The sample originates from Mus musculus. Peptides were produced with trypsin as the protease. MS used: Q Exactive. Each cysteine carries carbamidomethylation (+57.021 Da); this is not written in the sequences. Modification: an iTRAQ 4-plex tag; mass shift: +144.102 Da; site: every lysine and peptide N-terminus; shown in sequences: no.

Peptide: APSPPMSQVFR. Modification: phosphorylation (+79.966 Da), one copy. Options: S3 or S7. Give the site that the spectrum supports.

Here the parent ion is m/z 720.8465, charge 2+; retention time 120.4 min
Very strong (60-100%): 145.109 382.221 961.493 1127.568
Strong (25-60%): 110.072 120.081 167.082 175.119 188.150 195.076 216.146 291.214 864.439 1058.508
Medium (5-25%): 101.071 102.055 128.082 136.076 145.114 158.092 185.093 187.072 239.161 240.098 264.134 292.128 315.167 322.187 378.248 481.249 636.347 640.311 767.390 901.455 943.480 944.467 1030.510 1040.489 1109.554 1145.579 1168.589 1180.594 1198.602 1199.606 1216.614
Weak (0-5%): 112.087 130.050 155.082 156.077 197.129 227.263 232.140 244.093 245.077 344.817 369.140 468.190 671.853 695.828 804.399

Modified at S3: APS(+79.97)PPMSQVFR. There is a fit between y8++ at 481.249, y7 at 864.439 and y8 at 961.493 and S3, and none between y8++ at 481.249, y7 at 864.439 and y8 at 961.493 and S7.

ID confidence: 0.99
Fragment matches: y8 at 961.493, b3-H3PO4 at 382.221, y10-H3PO4 at 1127.568, intact tag at 145.109, y1 at 175.119, a1 at 188.150, y7 at 864.439, b1 at 216.146, immonium F at 120.081, y8-NH3 at 944.467, b10-H3PO4 at 1168.589, y8++ at 481.249, y1-NH3 at 158.092, y2 at 322.187, PPMSQV internal at 640.311, y6 at 767.390, y5 at 636.347, y8-H2O at 943.480, immonium Q at 101.071, SQV internal at 315.167, y9-H3PO4 at 1030.510, p-H3PO4++ at 671.853, immonium R-NH3 at 112.087